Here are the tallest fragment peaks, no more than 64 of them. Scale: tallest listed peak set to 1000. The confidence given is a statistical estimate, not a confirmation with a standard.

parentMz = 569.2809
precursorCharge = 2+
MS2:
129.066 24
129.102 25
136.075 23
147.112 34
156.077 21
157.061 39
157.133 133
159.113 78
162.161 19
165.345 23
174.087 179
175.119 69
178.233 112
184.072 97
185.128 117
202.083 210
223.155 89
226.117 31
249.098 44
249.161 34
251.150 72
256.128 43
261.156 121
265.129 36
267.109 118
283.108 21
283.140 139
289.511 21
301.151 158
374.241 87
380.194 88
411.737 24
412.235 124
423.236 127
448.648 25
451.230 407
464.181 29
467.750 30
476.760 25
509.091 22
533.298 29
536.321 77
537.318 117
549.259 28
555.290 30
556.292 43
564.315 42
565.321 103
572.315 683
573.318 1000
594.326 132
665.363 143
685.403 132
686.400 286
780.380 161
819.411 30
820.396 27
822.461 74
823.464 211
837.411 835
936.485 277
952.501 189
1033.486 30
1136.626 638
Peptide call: NSVGN[Deamidated]AGYLNK 0.99
Precursor mass error: +0.9 ppm; Share of listed intensity explained: 31%; Bond coverage: 8 of 10; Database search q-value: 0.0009; Precursor neutral mass: 1136.547 Da; Order not shown by the fragments: N1-S2, G7-Y8
Explained peaks: y1-H2O 129.102, imm. Y 136.075, y1 147.112, a2 174.087, b2-H2O 184.072, b2 202.083, y2 261.156, b3-H2O 283.140, b3 301.151, y3 374.241, y5 594.326, y6 665.363, y7 780.380, y8 837.411, y9 936.485

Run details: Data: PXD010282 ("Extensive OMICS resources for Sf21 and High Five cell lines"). The study covers Spodoptera frugiperda and Trichoplusia ni. Sample details: strain: High Five; material: cells; extract: tryptic peptides, high pH reversed-phase prefractionated; method: MaxQuant Andromeda peak list, HCD FTMS. The protein sample was treated with trypsin for digestion. Where isotope peaks gave a fragment's charge, it was converted to its singly charged m/z.